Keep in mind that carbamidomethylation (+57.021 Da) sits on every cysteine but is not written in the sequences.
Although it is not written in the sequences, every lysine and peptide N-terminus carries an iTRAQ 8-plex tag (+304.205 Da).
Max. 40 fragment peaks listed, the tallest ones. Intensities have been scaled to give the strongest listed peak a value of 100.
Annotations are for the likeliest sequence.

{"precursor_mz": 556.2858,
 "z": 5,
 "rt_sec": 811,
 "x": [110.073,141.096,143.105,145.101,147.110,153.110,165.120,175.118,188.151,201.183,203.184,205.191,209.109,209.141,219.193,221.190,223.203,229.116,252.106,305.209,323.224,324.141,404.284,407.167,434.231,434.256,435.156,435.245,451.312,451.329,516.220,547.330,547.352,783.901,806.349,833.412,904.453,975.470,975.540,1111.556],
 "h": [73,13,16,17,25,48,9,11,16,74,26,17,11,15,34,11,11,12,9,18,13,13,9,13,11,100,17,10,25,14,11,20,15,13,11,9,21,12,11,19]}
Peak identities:
- 451.312: y_1 +K
- 783.901: y_11^2+
- 833.412: y_12^2+ +V
- 434.256: b_1 +E
- 547.330: b_2 +L
- 904.453: b_5 +NQD
- 110.073: immonium H
- 305.209: intact tag
Candidate: ELNQDAHVVELDERDDGSK [very likely]
Mass error: -5.8 ppm | Precursor neutral mass: 2776.393 Da | Order taken from the database: N3-D5, A6-H7, V9-S18

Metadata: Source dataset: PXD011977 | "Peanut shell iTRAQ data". The biological source of the sample is Arachis hypogaea. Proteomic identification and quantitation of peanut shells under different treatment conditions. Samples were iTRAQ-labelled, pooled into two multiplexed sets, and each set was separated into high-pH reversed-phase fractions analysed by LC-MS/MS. Conditions of this sample: run type: fraction series; material: shell; extract: high-pH reversed-phase peptide fraction; itraq channels: mixed treatment conditions. The proteins were cleaved with trypsin. The mass spectrometer was TripleTOF 5600.